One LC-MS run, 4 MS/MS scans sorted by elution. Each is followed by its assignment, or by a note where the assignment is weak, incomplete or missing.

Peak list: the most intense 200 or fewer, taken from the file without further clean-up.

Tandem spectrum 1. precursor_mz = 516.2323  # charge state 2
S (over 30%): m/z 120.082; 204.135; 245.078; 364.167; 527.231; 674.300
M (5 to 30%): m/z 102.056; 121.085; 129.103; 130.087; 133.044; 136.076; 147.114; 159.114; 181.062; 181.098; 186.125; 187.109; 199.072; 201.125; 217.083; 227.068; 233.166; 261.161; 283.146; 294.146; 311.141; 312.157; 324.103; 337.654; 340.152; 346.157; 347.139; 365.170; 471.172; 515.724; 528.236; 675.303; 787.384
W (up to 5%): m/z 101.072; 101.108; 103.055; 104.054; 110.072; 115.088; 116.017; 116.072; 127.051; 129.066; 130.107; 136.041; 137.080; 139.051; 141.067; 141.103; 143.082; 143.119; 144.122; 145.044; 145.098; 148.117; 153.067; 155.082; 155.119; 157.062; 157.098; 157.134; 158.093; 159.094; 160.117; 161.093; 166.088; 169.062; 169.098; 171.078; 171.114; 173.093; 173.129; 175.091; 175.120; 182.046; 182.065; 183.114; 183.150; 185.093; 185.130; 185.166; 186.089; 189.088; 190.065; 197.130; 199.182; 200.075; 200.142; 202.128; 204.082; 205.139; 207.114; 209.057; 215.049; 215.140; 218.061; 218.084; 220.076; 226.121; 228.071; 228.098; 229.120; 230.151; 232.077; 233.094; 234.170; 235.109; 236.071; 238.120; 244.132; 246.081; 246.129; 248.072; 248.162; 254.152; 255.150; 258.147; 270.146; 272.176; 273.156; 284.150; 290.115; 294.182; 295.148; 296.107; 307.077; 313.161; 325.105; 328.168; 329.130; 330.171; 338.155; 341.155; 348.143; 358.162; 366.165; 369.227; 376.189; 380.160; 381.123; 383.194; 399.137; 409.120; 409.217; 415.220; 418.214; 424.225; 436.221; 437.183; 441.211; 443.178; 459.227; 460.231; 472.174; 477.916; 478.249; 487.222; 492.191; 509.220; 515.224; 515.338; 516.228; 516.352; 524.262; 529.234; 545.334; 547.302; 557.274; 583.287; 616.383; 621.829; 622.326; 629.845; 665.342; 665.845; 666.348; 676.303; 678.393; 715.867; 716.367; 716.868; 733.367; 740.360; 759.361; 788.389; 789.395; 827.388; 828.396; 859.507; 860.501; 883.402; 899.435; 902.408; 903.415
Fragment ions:
101.108,Imm-K
102.056,a1
120.082,Imm-F
121.085,Imm-F isotope
129.103,y1-H2O
130.087,y1-NH3
130.107,y1-H2O isotope
133.044,Imm-C(cam)
136.076,Imm-Y
137.080,Imm-Y isotope
147.114,y1
148.117,y1 isotope
186.125,y2-H2O
187.109,y2-NH3
190.065,internal C(cam)G-CO
201.125,internal DI-CO
202.128,internal DI-CO isotope
204.135,y2
205.139,y2 isotope
217.083,a2
218.061,internal C(cam)G
218.084,a2 isotope
227.068,b2-H2O
228.071,b2-H2O isotope
229.120,internal DI
233.166,internal IF-CO
234.170,internal IF-CO isotope
245.078,b2
246.081,b2 isotope
261.161,internal IF
283.146,internal FY-CO
284.150,internal FY-CO isotope
296.107,internal YC(cam)-CO
311.141,internal FY
324.103,internal YC(cam)
325.105,internal YC(cam) isotope
330.171,a3
337.654,y5++
338.155,y5++ isotope
340.152,b3-H2O
341.155,b3-H2O isotope
346.157,y3-H2O
347.139,y3-NH3
348.143,y3-NH3 isotope
358.162,b3
364.167,y3
365.170,y3 isotope
376.189,internal DIF
381.123,internal YC(cam)G
424.225,internal IFY
471.172,internal FYC(cam)
472.174,internal FYC(cam) isotope
487.222,b4-H2O
509.220,y4-H2O
516.228,prec++
527.231,y4
528.236,y4 isotope
674.300,y5
675.303,y5 isotope
676.303,y5 2nd isotope
787.384,y6
788.389,y6 isotope
789.395,y6 2nd isotope
902.408,y7
903.415,y7 isotope
Possible peptides:
  EDIFYC(cam)GK [0.99]
Monoisotopic mass: 1030.4430 Da; Precursor mass error: +6.8 ppm; Source protein: Aldo-keto reductase family 1 member D1 (AKR1D1, P51857); Precursor neutral mass: 1030.450 Da

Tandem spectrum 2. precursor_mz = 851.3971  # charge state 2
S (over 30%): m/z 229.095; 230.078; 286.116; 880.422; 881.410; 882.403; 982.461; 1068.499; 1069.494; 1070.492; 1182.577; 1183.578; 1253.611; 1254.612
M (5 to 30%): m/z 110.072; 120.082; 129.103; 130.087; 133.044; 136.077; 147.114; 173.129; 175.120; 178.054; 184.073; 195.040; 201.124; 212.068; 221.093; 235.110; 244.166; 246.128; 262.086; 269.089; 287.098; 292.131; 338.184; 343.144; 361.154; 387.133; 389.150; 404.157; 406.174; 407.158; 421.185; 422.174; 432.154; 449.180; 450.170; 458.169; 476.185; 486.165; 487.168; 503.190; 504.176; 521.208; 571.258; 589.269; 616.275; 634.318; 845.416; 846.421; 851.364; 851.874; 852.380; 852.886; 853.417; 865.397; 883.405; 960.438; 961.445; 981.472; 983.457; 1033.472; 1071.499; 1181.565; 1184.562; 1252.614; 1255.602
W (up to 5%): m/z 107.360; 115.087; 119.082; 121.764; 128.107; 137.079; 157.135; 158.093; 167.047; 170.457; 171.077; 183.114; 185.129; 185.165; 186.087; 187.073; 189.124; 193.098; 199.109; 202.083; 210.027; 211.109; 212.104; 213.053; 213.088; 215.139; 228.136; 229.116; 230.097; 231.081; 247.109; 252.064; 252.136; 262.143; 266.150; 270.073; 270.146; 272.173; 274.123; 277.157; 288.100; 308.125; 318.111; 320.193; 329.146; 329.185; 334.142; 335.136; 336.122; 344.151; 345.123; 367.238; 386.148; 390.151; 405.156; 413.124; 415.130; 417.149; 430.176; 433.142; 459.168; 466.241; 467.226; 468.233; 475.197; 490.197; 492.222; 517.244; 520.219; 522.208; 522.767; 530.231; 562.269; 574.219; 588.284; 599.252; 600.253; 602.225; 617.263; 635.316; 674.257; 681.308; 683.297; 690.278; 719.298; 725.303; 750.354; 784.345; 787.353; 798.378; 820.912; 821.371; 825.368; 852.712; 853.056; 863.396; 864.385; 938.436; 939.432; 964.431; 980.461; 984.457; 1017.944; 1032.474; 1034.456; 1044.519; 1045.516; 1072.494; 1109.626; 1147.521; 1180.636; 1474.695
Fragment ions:
136.077,Imm-Y
137.079,Imm-Y isotope
157.135,internal AI-CO
158.093,y1-NH3
173.129,internal IS-CO
175.120,y1
183.114,internal IS-H2O
185.129,internal AI
193.098,internal GY-CO
199.109,internal TP
201.124,internal IS
212.068,b2-NH3
221.093,internal GY
229.095,b2
230.097,b2 isotope
235.110,internal YA
269.089,b3-NH3
286.116,b3
292.131,internal GYA
335.136,internal NGY
338.184,y2
406.174,internal NGYA
421.185,a4
432.154,b4-NH3
449.180,b4
467.226,y3
492.222,a5
503.190,b5-NH3
520.219,b5
616.275,b6-NH3
683.297,y5
784.345,y6
821.371,b8
863.396,y7-H2O
864.385,y7-NH3
881.410,y7
964.431,y8-H2O
982.461,y8
983.457,y8 isotope
984.457,y8 2nd isotope
1069.494,y9
1070.492,y9 isotope
1071.499,y9 2nd isotope
1072.494,y9 3rd isotope
1182.577,y10
1183.578,y10 isotope
1253.611,y11
1254.612,y11 isotope
Possible peptides:
  NNGYAISTPTSEQ(deam)YR [0.99]
Monoisotopic mass: 1700.7642 Da; Precursor mass error: +9.1 ppm; Source protein: 2-oxoisovalerate dehydrogenase subunit alpha, mitochondrial (BCKDHA, P12694); Precursor neutral mass: 1700.780 Da

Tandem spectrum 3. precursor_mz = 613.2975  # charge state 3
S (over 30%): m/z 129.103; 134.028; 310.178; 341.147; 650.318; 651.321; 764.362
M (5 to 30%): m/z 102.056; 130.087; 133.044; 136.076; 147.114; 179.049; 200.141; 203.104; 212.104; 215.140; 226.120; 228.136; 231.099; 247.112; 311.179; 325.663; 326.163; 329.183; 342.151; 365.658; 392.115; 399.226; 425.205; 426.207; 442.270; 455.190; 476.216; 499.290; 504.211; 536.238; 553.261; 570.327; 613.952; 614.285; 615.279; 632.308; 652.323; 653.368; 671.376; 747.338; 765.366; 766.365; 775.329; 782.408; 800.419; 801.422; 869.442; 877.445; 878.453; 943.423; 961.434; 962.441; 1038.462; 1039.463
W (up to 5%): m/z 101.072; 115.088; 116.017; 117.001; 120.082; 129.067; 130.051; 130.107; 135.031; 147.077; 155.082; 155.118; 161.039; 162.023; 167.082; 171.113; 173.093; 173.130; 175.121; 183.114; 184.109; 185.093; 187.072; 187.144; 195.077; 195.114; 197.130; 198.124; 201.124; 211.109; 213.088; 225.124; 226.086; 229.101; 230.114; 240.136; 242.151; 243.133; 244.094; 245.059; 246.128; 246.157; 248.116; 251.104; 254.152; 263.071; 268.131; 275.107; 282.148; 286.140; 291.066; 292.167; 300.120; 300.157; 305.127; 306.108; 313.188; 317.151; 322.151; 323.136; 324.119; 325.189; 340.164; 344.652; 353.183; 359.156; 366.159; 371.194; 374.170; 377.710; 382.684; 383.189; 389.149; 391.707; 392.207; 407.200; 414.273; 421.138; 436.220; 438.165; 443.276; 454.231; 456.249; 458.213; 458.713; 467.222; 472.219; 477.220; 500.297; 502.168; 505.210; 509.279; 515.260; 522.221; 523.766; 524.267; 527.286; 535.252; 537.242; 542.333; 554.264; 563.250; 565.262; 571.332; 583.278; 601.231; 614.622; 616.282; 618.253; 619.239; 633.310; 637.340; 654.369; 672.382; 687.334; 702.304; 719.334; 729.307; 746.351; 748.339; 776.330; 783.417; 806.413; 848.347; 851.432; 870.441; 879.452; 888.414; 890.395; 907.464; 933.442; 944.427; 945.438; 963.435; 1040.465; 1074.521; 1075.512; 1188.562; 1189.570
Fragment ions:
101.072,Imm-Q
102.056,Imm-E
129.067,internal GA
129.103,y1-H2O
130.087,y1-NH3
130.107,y1-H2O isotope
133.044,Imm-C(cam)
136.076,Imm-Y
147.077,y2-NH3++
147.114,y1
155.082,internal AT-H2O
171.113,internal LG
173.093,internal AT
183.114,b2-NH3
184.109,internal NP-CO
198.124,internal PQ-CO
200.141,b2
203.104,internal TE-CO
212.104,internal NP
213.088,internal TE-H2O
215.140,internal EL-CO
225.124,internal EL-H2O
226.120,internal PQ
228.136,internal IN
230.114,internal GAT
231.099,internal TE
242.151,internal LGA
243.133,internal EL
244.094,internal QD
268.131,y4-H2O++
282.148,internal ELG-H2O
292.167,y2-H2O
300.157,internal ELG
310.178,y2
311.179,y2 isotope
317.151,y5-NH3++
325.189,internal INP
325.663,y5++
326.163,y5++ isotope
329.183,b3
340.164,internal NPQ
341.147,internal PQD
342.151,internal PQD isotope
359.156,internal GATE
371.194,internal ELGA
374.170,y6-NH3++
382.684,y6++
383.189,y6++ isotope
391.707,b8-H2O++
392.207,b8-H2O++ isotope
414.273,a4
425.205,y3
426.207,y3 isotope
442.270,b4
443.276,b4 isotope
455.190,internal NPQD
472.219,b9-NH3++
499.290,b5
500.297,b5 isotope
504.211,internal TEC(cam)I
505.210,internal TEC(cam)I isotope
535.252,y4-H2O
536.238,y4-NH3
537.242,y4-NH3 isotope
542.333,a6
553.261,y4
554.264,y4 isotope
570.327,b6
571.332,b6 isotope
632.308,y5-H2O
633.310,y5-H2O isotope
650.318,y5
651.321,y5 isotope
652.323,y5 2nd isotope
653.368,b7-H2O
654.369,b7-H2O isotope
671.376,b7
672.382,b7 isotope
746.351,y6-H2O
747.338,y6-NH3
748.339,y6-NH3 isotope
764.362,y6
765.366,y6 isotope
766.365,y6 2nd isotope
782.408,b8-H2O
783.417,b8-H2O isotope
800.419,b8
801.422,b8 isotope
877.445,y7
878.453,y7 isotope
879.452,y7 2nd isotope
943.423,b9-NH3
944.427,b9-NH3 isotope
945.438,b9-NH3 2nd isotope
Possible peptides:
  AKELGATEC(cam)INPQDYK as its M+1 isotope [0.85]
  something else [0.15]
Monoisotopic mass: 1835.8724 Da; Precursor neutral mass: 1836.871 Da (M+1 peak)

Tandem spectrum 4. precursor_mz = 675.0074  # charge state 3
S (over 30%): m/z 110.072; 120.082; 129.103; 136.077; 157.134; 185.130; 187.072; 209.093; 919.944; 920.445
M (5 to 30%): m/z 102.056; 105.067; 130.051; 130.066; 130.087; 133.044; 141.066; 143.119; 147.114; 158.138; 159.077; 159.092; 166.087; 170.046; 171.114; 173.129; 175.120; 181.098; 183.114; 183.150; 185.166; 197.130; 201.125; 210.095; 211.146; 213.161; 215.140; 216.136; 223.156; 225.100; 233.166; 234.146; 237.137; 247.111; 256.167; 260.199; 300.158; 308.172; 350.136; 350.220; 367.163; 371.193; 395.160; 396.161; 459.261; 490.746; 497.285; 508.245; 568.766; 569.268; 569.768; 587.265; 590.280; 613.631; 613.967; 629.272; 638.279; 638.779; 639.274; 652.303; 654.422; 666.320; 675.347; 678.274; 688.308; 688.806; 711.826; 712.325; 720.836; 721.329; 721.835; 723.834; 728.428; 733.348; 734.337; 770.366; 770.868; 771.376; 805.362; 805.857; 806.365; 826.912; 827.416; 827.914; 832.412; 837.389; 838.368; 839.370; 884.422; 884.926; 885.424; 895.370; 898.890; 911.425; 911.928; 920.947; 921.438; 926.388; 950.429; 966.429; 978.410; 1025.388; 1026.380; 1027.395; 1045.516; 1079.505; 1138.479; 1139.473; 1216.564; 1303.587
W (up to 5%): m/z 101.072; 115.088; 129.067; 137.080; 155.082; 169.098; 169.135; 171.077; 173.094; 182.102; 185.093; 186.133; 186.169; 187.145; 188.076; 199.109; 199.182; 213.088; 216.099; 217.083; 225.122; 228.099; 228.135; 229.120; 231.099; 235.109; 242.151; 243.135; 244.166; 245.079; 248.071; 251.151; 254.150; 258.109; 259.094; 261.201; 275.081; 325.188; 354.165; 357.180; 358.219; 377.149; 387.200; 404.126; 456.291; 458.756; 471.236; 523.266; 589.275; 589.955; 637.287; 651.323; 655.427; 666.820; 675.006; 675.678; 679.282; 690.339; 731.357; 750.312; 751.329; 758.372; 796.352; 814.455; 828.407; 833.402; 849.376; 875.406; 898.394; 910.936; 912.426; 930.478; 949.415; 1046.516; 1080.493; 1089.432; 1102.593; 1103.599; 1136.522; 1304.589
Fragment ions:
101.072,Imm-Q
102.056,Imm-E
110.072,Imm-H
129.103,y1-H2O
130.087,y1-NH3
133.044,Imm-C(cam)
147.114,y1
157.134,a2
158.138,a2 isotope
185.130,b2
186.133,b2 isotope
216.136,y2-H2O
234.146,y2
256.167,b3
300.158,internal LAD
350.220,internal LVH
367.163,y6-H2O++
371.193,b4
377.149,y3-NH3
589.955,y15+++
613.631,y16+++
613.967,y16+++ isotope
651.323,y17+++
652.303,y11++
675.006,prec+++
675.347,prec+++ isotope
675.678,prec+++ 2nd isotope
711.826,y12-H2O++
712.325,y12-NH3++
720.836,y12++
751.329,y6
770.366,y13++
770.868,y13++ isotope
771.376,y13++ 2nd isotope
826.912,y14++
827.416,y14++ isotope
827.914,y14++ 2nd isotope
838.368,y7
839.370,y7 isotope
884.422,y15++
884.926,y15++ isotope
885.424,y15++ 2nd isotope
910.936,y16-H2O++
911.425,y16-NH3++
911.928,y16-NH3++ isotope
912.426,y16-NH3++ 2nd isotope
919.944,y16++
920.445,y16++ isotope
920.947,y16++ 2nd isotope
966.429,y8
1079.505,y9
1216.564,y10
1303.587,y11
1304.589,y11 isotope
Possible peptides:
  ALADLVHSHIQSN(deam)ELC(cam)SK [0.75]
  ALADLVHSHIQ(deam)SNELC(cam)SK [0.20]
Localization is not certain.
Source protein: Ferrochelatase, mitochondrial (FECH, P22830); Precursor neutral mass: 2022.000 Da

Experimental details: The biological source of the sample is Homo sapiens. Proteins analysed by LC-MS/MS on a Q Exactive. Recorded for this sample: method: Q Exactive, LC-MS/MS. The digesting enzyme was trypsin. Tandem mass spectra were obtained by HCD.